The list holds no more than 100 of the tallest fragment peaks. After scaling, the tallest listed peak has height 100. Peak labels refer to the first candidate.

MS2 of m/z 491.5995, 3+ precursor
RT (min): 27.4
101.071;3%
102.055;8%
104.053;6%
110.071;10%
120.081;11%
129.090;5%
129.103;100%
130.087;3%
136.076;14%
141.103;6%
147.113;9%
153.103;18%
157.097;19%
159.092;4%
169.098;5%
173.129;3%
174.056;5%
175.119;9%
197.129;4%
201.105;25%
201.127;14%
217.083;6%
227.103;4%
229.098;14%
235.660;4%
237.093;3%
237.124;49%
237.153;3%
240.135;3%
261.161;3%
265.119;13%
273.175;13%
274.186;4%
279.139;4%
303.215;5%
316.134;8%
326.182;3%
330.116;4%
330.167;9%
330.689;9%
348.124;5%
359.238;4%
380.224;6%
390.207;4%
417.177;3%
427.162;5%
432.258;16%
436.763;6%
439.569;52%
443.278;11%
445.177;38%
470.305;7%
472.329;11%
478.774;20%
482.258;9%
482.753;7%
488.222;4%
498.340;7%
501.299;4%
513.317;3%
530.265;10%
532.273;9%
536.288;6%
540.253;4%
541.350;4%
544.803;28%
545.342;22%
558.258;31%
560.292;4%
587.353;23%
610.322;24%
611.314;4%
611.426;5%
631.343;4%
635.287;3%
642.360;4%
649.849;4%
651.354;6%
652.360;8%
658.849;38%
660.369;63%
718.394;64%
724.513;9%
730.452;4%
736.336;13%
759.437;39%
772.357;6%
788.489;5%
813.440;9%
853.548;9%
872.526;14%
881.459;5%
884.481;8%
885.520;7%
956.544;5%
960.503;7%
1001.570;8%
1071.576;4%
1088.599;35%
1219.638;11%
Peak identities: 147.113 y1, 303.215 y2, 432.258 y3, 545.342 y4, 273.175 y4++, 660.369 y5, 330.689 y5++, 759.437 y6, 380.224 y6++, 872.526 y7, 436.763 y7++, 1001.570 y8, 1088.599 y9, 544.803 y9++, 1219.638 y10, 610.322 y10++, 658.849 y11++, 439.569 y11+++, 157.097 b2, 130.087 y1-NH3, 642.360 y5-H2O, 1071.576 y9-NH3, 536.288 y9-NH3++, 649.849 y11-H2O++, 129.103 a2, 197.129 VP internal, 217.083 SE internal, 316.134 PMS internal, 330.167 SEI internal, 348.124 MSE internal, 445.177 PMSE internal, 558.258 PMSEI internal, 102.055 immonium E, 104.053 immonium M
Match: GVPMSEIVDIERK (99%)
Theoretical neutral mass: 1471.7705 Da
Precursor mass error: +4.2 ppm
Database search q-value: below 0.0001
Source protein: 2-phospho-L-lactate transferase (cofD, Q6M067)
Protein positions: 108-120
Measured neutral mass: 1471.777 Da
Residues whose order the peaks leave open: G1-V2

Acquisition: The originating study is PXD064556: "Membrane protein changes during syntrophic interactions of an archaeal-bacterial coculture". The study covers Nitratidesulfovibrio vulgaris str. Hildenborough and Methanococcus maripaludis S2. Sample conditions: treatment: monoculture; material: whole cells; medium: CCMA medium, anaerobic, 37 °C; time: stationary phase. Peptides were produced with trypsin as the protease. Fragment spectra were generated by HCD and measured on Orbitrap Exploris 480.